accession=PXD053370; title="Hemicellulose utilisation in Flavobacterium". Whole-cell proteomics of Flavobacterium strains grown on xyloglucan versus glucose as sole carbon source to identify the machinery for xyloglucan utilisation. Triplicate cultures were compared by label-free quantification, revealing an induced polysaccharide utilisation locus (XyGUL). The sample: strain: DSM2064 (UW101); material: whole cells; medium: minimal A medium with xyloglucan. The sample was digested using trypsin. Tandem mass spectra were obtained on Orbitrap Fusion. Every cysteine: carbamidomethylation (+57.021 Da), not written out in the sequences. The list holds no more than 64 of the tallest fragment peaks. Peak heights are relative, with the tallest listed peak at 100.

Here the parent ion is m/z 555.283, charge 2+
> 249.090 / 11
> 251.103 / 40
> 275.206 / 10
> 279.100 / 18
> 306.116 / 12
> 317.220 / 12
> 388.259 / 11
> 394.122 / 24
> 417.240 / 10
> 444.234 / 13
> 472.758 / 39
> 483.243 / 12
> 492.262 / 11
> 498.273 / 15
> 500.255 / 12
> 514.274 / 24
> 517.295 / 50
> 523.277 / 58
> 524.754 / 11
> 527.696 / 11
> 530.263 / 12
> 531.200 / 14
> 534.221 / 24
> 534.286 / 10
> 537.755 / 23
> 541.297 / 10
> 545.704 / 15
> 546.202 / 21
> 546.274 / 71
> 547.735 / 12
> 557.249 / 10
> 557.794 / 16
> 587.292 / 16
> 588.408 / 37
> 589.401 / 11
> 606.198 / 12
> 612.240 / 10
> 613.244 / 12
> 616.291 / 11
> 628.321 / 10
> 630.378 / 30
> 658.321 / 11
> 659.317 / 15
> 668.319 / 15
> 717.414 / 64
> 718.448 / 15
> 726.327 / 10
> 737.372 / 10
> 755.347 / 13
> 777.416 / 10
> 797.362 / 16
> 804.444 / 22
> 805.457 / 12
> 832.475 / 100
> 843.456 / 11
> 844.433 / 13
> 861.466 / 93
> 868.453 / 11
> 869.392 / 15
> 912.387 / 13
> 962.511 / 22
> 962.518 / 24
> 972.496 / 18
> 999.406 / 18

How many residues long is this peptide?
It has 11 residues.

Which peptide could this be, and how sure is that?
M[Oxidation]TGSSIEAVAK
Reliability: 90%

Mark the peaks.
249.090 b_2, 306.116 b_3, 317.220 y_3, 388.259 y_4, 472.758 y_10-18^2, 517.295 y_5, 523.277 precursor-64^2, 546.274 precursor-18^2, 630.378 y_6, 717.414 y_7, 804.444 y_8, 843.456 y_9-18, 844.433 y_9-17, 861.466 y_9, 962.518 y_10

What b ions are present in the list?
b2 and b3.